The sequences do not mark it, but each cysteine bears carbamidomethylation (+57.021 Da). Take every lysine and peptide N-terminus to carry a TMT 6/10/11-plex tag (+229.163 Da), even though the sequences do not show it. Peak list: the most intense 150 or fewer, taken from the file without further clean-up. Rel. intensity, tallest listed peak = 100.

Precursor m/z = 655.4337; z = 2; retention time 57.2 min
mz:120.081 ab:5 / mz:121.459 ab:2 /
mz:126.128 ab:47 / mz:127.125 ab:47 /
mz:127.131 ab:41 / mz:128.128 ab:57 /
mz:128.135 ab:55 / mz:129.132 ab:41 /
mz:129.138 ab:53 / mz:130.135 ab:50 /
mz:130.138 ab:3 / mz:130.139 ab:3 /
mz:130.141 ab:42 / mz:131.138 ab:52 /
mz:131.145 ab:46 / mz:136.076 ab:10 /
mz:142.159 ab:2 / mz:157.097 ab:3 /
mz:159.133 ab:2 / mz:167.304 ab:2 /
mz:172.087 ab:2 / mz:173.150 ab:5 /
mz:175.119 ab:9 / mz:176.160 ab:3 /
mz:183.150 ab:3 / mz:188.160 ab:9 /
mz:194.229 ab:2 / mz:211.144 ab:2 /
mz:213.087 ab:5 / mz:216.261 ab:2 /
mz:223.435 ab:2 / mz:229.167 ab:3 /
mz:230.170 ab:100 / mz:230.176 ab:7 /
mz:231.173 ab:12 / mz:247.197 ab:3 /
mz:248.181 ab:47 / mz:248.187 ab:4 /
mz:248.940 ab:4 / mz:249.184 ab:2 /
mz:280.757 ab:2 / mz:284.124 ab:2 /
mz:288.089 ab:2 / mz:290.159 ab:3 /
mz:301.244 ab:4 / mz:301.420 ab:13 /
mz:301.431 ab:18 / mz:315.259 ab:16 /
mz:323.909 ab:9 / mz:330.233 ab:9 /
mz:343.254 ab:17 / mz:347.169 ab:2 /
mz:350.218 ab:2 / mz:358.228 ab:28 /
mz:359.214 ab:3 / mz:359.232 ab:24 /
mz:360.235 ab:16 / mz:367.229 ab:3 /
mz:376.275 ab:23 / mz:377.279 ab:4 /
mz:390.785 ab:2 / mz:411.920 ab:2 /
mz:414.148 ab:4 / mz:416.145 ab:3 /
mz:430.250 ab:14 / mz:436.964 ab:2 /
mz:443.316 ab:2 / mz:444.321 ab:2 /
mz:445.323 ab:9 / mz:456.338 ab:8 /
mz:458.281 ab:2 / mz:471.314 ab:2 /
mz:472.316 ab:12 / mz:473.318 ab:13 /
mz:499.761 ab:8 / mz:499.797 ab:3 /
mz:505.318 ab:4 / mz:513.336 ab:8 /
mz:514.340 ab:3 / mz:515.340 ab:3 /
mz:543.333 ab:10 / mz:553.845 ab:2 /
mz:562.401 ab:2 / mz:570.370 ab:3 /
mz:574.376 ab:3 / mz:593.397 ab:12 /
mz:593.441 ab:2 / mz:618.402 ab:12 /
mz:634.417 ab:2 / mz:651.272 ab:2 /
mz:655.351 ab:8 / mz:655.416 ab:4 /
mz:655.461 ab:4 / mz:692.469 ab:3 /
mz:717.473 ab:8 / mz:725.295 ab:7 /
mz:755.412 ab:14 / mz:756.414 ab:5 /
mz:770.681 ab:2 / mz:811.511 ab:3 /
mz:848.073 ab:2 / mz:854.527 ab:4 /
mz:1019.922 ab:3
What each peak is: {"376.275": "y1 +K", "505.318": "y2 +E", "618.402": "y3 +L", "717.473": "y4 +V", "854.527": "y5 +H", "343.254": "b1 +I", "456.338": "b2 +I", "593.397": "b3 +H", "692.469": "b4 +V", "315.259": "a1", "230.170": "cleaved tag", "126.128": "reporter", "127.125": "reporter", "127.131": "reporter", "128.128": "reporter", "128.135": "reporter", "129.132": "reporter", "129.138": "reporter", "130.135": "reporter", "130.138": "reporter", "130.139": "reporter", "130.141": "reporter", "131.138": "reporter", "131.145": "reporter", "231.173": "cleaved tag iso1", "377.279": "y1 iso1"}
Sequences that fit: {"IIHVLEK": "high"}
PTMs: only the fixed ones; Elemental formula: C56[13C]8H110N12[15N]2O14; Calculated monoisotopic mass: 1308.8535 Da; Precursor error: -0.5 ppm; Intensity explained: 62%; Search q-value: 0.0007; Precursor neutral mass: 1308.853 Da

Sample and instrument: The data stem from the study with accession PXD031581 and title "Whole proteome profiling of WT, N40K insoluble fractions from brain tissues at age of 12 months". The sample originates from Mus musculus. Experimental condition: run type: fraction series; material: hippocampus; time: 12 months of age; extract: RIPA-insoluble fraction (8 M urea, 2% SDS); tmt mix: wild type and N40K transgenic; fraction: 29. The proteins had been digested by trypsin. Tandem mass spectra were obtained on Q Exactive HF by means of HCD fragmentation.